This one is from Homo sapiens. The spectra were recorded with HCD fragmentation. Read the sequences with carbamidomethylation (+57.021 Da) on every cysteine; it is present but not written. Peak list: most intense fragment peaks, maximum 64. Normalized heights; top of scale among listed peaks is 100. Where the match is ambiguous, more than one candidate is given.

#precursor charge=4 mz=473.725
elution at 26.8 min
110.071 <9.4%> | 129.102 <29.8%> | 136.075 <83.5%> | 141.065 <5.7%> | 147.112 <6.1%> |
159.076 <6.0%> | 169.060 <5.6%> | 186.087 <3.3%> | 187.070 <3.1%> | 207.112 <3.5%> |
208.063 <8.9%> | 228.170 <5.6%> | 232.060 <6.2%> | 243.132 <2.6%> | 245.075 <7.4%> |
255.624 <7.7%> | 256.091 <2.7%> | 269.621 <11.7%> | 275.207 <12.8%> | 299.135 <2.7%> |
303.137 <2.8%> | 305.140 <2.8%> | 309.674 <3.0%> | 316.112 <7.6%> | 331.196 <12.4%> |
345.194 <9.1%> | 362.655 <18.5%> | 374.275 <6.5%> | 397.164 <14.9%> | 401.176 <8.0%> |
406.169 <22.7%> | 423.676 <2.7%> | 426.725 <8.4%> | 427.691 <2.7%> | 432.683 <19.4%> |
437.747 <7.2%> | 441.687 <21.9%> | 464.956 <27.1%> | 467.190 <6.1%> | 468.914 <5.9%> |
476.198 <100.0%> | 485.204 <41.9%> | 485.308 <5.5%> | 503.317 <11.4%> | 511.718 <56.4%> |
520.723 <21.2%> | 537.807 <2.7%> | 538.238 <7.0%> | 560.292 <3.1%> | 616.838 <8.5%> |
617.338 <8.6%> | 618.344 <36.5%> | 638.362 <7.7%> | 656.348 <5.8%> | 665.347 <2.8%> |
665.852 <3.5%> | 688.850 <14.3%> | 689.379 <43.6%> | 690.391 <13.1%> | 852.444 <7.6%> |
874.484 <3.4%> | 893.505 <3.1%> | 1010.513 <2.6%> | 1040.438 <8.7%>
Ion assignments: 147.112 y1, 275.207 y2, 374.275 y3, 503.317 y4, 618.344 y5, 309.674 y5^2+, 689.379 y6, 345.194 y6^2+, 852.444 y7, 426.725 y7^2+, 1010.513 y9, 401.176 b3, 538.238 b4, 269.621 b4^2+, 305.140 b5^2+, 362.655 b6^2+, 406.169 b7^2+, 441.687 b8^2+, 485.204 b9^2+, 1040.438 b10, 520.723 b10^2+, 129.102 y1-H2O, 485.308 y4-H2O, 397.164 b7-H2O^2+, 432.683 b8-H2O^2+, 476.198 b9-H2O^2+, 511.718 b10-H2O^2+, 141.065 int. SA-H2O, 159.076 int. SA, 187.070 int. AD, 228.170 int. VK, 245.075 int. ED, 316.112 int. ADE, 110.071 imm H, 136.075 imm Y
Assignment: REDHADSASAYADEVKK [near certain, 99%]
Elemental formula: C78H122N24O31 | Theoretical neutral mass: 1890.8708 Da | Order taken from the database: R1-D3